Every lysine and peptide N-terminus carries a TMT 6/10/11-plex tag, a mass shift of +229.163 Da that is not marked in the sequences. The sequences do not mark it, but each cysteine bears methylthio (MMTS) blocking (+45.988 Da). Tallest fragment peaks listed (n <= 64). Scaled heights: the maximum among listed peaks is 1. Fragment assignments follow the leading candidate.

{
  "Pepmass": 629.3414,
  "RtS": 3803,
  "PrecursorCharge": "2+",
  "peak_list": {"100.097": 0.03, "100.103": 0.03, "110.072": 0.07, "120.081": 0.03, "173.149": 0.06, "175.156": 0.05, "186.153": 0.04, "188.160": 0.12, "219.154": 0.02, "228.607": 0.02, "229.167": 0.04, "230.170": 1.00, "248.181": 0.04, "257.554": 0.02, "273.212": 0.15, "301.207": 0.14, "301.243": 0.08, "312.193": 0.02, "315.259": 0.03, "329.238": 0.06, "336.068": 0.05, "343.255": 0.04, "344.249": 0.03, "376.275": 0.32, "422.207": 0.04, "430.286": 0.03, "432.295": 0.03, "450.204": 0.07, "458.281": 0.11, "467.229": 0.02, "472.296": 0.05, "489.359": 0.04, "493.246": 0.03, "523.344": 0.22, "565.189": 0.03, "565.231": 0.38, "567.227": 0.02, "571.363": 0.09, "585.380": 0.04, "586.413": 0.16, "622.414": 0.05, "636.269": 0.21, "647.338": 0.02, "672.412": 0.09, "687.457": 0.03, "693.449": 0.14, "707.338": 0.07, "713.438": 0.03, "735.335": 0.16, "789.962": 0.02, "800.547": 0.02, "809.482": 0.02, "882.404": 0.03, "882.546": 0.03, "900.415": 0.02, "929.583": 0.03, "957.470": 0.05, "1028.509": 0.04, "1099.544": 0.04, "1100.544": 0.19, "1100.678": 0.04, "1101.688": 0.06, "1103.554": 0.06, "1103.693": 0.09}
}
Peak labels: 376.275 y1 +K; 523.344 y2 +F; 622.414 y3 +V; 693.449 y4 +A; 957.470 y6 +CD; 301.207 b1 +A; 450.204 b2 +C; 565.231 b3 +D; 636.269 b4 +A; 735.335 b5 +V; 882.404 b6 +F; 273.212 a1; 422.207 a2; 707.338 a5; 336.068 int CDA; 120.081 immonium F; 230.170 cleaved tag
Suggested sequence: ACDAVFK (confident)
Calculated mass: 1256.6663 Da
Share of listed intensity explained: 58%
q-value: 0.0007
Protein: Titin (Q28733)
Location: 3681-3687
Species: Oryctolagus cuniculus

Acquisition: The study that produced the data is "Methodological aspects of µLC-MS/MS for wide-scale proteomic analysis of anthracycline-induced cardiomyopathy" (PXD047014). The sample was taken from Oryctolagus cuniculus. Sample conditions: strain: New Zealand White; material: left ventricular myocardium; tmt channels: daunorubicin-treated and saline control, 3 animals each. The proteins underwent trypsin digestion. Which instrument and fragmentation? Q Exactive and HCD.